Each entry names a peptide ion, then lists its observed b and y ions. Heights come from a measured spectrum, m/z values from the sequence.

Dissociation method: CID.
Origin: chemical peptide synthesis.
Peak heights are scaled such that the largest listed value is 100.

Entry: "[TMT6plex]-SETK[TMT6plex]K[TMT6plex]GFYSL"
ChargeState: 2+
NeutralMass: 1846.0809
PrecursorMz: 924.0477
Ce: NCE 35
mz_array: [317.202,446.245,529.266,547.292,631.408,650.905,659.919,701.429,733.453,765.950,814.984,858.500,904.550,943.545,1261.808,1300.803,1401.851,1465.898,1530.893]
intensity_array: [4,12,1,2,46,7,33,28,94,12,96,100,15,16,3,8,16,2,7]
label: ["b1","b2","y4","b3","b5 2+","y7 2+","b6 2+","y8 2+","b7 2+","y9 2+","b8 2+","b9 2+","b4","y6","b5","y7","y8","b7","y9"]

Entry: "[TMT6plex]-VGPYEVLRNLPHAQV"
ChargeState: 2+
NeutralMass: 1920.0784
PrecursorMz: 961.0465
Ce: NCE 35
mz_array: [329.239,386.260,454.241,551.294,572.340,573.841,629.361,638.362,646.376,664.378,685.903,734.430,768.420,775.419,778.421,796.931,802.959,838.478,874.487,902.507,934.522,987.571,1047.606,1143.672,1146.674,1257.715,1275.717,1370.799,1467.852,1535.833,1592.854,1604.911]
intensity_array: [7,6,3,19,2,1,6,1,5,3,9,10,2,17,3,4,75,61,12,100,9,7,9,7,12,10,5,41,3,9,30,2]
label: ["b1","b2","y4","y5","b8 2+","y10 2+","b9 2+","y11 2+","b4","y6","b10 2+","b11 2+","y13 2+","b5","y7","y14 2+","b12 2+","b13 2+","b6","b14 2+","y8","b7","y9","b8","y10","b9","y11","b10","b11","y13","y14","b12"]

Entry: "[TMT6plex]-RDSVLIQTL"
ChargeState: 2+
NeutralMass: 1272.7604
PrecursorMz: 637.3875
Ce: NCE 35
mz_array: [233.150,344.203,361.208,386.271,400.745,457.287,501.298,521.316,571.840,587.376,588.330,686.445,687.399,773.477,800.483,913.567,1041.625]
intensity_array: [3,8,3,5,17,27,16,100,34,1,3,1,7,3,21,34,17]
label: ["y2","b4 2+","y3","b1","b5 2+","b6 2+","b2","b7 2+","b8 2+","y5","b3","y6","b4","y7","b5","b6","b7"]

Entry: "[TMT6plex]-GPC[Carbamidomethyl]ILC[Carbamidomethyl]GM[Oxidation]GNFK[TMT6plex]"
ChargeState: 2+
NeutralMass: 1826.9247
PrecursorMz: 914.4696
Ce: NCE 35
mz_array: [287.192,376.276,384.244,523.344,544.275,586.294,637.387,657.359,694.409,722.851,770.443,771.377,841.444,898.465,930.474,987.495,1058.496,1134.531,1171.580,1191.552,1284.664,1305.595,1444.695,1452.664,1541.748]
intensity_array: [11,47,2,33,36,2,13,89,59,2,100,59,8,25,54,28,53,14,43,5,10,16,2,19,13]
label: ["b1","y1","b2","y2","b3","y8 2+","y3","b4","y4","y10 2+","b5","y11 2+","y5","y6","b6","b7","y7","b8","y8","b9","y9","b10","y10","b11","y11"]

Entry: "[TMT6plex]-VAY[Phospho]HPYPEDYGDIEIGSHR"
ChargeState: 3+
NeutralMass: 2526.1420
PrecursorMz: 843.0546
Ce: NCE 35
mz_array: [312.178,329.239,390.686,399.210,400.276,439.212,456.231,463.738,520.744,569.315,573.781,631.294,633.792,643.305,691.305,695.815,698.358,744.342,772.837,780.364,801.347,811.442,825.873,858.861,874.400,877.417,915.403,926.469,942.929,979.924,983.490,1036.466,1040.480,1064.977,1099.963,1108.493,1137.533,1146.554,1177.022,1261.581,1266.576,1381.603,1390.623,1487.676,1650.740,1747.792]
intensity_array: [2,8,31,6,13,8,19,3,66,29,4,6,20,21,82,22,21,99,16,100,22,92,20,42,42,5,20,13,5,40,29,26,60,10,12,4,5,52,16,16,21,1,8,68,2,1]
label: ["y2","b1","b4 2+","y3","b2","b5 2+","y4","y8 2+","b6 2+","y5","y10 2+","y11 2+","b8 2+","b3","b9 2+","y12 2+","y6","y13 2+","b10 2+","b4","b11 2+","y7","y14 2+","b12 2+","y15 2+","b5","b13 2+","y8","y16 2+","b14 2+","y9","b15 2+","b6","b16 2+","y18 2+","b17 2+","b7","y10","b18 2+","y11","b8","b9","y12","y13","y14","y15"]

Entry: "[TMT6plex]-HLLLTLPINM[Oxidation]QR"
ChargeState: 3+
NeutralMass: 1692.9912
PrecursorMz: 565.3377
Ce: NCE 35
mz_array: [297.202,303.178,353.744,387.700,404.268,444.242,450.213,460.810,480.313,494.766,509.337,551.308,593.397,622.900,677.340,696.418,706.481,760.447,774.393,807.529,887.477,920.613,988.524]
intensity_array: [2,1,6,44,29,6,1,18,2,3,3,3,4,2,3,3,4,2,100,5,2,12,1]
label: ["b3 2+","y2","b4 2+","y6 2+","b5 2+","y7 2+","y3","b6 2+","b2","y8 2+","b7 2+","y9 2+","b3","b9 2+","y5","b10 2+","b4","b11 2+","y6","b5","y7","b6","y8"]

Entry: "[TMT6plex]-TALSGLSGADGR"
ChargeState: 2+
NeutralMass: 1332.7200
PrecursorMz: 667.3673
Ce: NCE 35
mz_array: [232.140,331.218,347.167,402.255,418.204,475.226,502.262,515.339,562.258,602.371,659.393,675.342,732.363,772.477,819.396,859.509,916.530,932.480,987.567,1003.517,1102.594,1159.616]
intensity_array: [64,14,1,25,9,4,1,23,10,16,12,3,13,21,27,13,6,15,10,19,100,7]
label: ["y2","b1","y3","b2","y4","y5","y11 2+","b3","y6","b4","b5","y7","y8","b6","y9","b7","b8","y10","b9","y11","b10","b11"]

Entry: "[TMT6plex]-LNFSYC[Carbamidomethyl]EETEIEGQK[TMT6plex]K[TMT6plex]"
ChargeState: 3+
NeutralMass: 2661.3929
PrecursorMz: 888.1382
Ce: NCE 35
mz_array: [343.254,376.276,457.297,459.810,524.332,580.874,604.366,645.395,691.398,695.919,733.534,760.440,824.962,854.461,861.592,904.977,918.614,986.509,1014.492,1030.025,1047.656,1103.559,1143.534,1160.740,1272.577,1373.625,1390.831,1502.667,1615.751,1744.794]
intensity_array: [17,72,17,50,17,28,28,17,22,22,33,28,44,56,100,11,39,17,17,28,33,28,67,22,28,6,6,17,6,11]
label: ["b1","y1","b2","y4 2+","y5 2+","y6 2+","b3","y7 2+","b4","y8 2+","y2","y9 2+","y10 2+","b5","y3","y11 2+","y4","y12 2+","b6","y13 2+","y5","y14 2+","b7","y6","b8","b9","y8","b10","b11","b12"]

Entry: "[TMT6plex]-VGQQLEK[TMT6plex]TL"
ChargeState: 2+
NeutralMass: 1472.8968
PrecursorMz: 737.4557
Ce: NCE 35
mz_array: [329.239,386.260,514.319,590.407,621.385,642.377,671.908,719.450,755.461,832.534,884.504,960.593,1088.651,1145.673]
intensity_array: [28,11,23,62,81,31,100,33,20,32,54,21,11,80]
label: ["b1","b2","b3","y3","b7 2+","b4","b8 2+","y4","b5","y5","b6","y6","y7","y8"]

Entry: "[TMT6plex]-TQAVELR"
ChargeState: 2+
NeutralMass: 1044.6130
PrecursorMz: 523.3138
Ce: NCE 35
mz_array: [175.119,288.203,331.218,417.246,459.276,516.314,530.314,587.351,629.382,715.410,758.425,871.509]
intensity_array: [11,75,4,1,6,1,8,3,17,6,100,12]
label: ["y1","y2","b1","y3","b2","y4","b3","y5","b4","y6","b5","b6"]

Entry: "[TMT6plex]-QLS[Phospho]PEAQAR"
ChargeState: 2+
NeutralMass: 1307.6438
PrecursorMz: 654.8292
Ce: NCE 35
mz_array: [246.156,358.229,374.215,445.252,471.313,574.294,638.311,671.347,838.345,864.407,935.444,951.430,1063.502,1134.539]
intensity_array: [2,12,4,26,7,2,2,100,4,10,4,4,4,2]
label: ["y2","b1","y3","y4","b2","y5","b3","y6","y7","b5","b6","y8","b7","b8"]

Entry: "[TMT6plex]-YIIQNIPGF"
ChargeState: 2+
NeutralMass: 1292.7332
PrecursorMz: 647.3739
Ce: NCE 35
mz_array: [223.108,320.160,433.245,506.318,547.287,619.402,675.346,747.460,861.503,974.587]
intensity_array: [1,57,1,2,2,10,1,2,2,100]
label: ["y2","y3","y4","b2","y5","b3","y6","b4","b5","b6"]

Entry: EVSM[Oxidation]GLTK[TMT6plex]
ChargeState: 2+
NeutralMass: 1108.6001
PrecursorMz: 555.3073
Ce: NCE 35
mz_array: [376.276,397.736,441.252,463.186,477.323,490.786,520.207,590.407,633.291,647.429,734.339,794.464,881.496]
intensity_array: [41,6,53,3,100,2,3,9,13,28,6,4,4]
label: ["y1","y5 2+","y6 2+","b4","y2","y7 2+","b5","y3","b6","y4","b7","y5","y6"]

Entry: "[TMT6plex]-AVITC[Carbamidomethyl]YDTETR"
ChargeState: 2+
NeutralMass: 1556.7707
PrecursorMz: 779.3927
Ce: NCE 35
mz_array: [276.167,301.207,400.276,405.209,506.257,513.360,614.407,621.284,784.347,937.501,944.378,1045.426,1052.528,1153.576,1158.510,1257.578,1282.619,1383.666]
intensity_array: [36,24,36,1,82,27,14,4,1,11,12,34,100,7,31,21,30,7]
label: ["y2","b1","b2","y3","y4","b3","b4","y5","y6","b6","y7","y8","b7","b8","y9","y10","b9","b10"]